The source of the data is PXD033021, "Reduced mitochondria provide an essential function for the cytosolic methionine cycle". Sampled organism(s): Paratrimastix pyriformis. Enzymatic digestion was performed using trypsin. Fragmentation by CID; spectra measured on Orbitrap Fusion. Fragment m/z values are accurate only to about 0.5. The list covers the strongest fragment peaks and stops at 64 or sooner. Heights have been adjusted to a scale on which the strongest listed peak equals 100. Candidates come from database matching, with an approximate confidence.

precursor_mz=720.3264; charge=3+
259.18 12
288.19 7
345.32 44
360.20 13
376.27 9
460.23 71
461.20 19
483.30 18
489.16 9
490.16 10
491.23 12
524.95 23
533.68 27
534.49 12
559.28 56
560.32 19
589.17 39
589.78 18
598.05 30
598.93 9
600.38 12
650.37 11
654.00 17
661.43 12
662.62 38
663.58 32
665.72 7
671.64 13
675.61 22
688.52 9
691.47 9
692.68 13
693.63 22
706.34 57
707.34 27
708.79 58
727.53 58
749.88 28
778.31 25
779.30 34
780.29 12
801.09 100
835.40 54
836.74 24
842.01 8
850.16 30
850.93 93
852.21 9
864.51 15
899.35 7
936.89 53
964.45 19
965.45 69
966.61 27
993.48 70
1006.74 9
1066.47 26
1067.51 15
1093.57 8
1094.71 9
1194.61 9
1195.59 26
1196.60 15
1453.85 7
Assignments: 288.19 = y2 | 345.32 = y3 | 460.23 = y4 | 559.28 = y5 | 706.34 = y6 | 964.45 = y8 | 1093.57 = y9 | 1194.61 = y10 | 490.16 = b2 | 650.37 = b3 | 779.30 = b4 | 965.45 = b5 | 1066.47 = b6 | 1195.59 = b7 | 662.62 = b8(2+) | 727.53 = b9(2+) | 801.09 = b10(2+) | 654.00 = b8-18(2+) | 598.05 = y10(2+) or b7(2+) | 835.40 = y7 or y13(2+) | 461.20 = y4 13C | 560.32 = y5 13C | 707.34 = y6 13C | 780.29 = b4 13C | 966.61 = b5 13C | 1067.51 = b6 13C | 1196.60 = b7 13C
Candidate sequences:
1) [+229.1629]-EMC[+57.0215]EWTEEEFVDGLR [99%]
Modifications: a TMT 6/10/11-plex tag on the N-terminus and carbamidomethylation on C3
Molecular formula: C90[13C]4H140N21[15N]O32S2
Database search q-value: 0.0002
Source protein: Defective in cullin neddylation protein (PAPYR_654, A0ABQ8UU55)
Protein positions: 190-204
Taxon: Paratrimastix pyriformis
Neutral mass: 2157.957 Da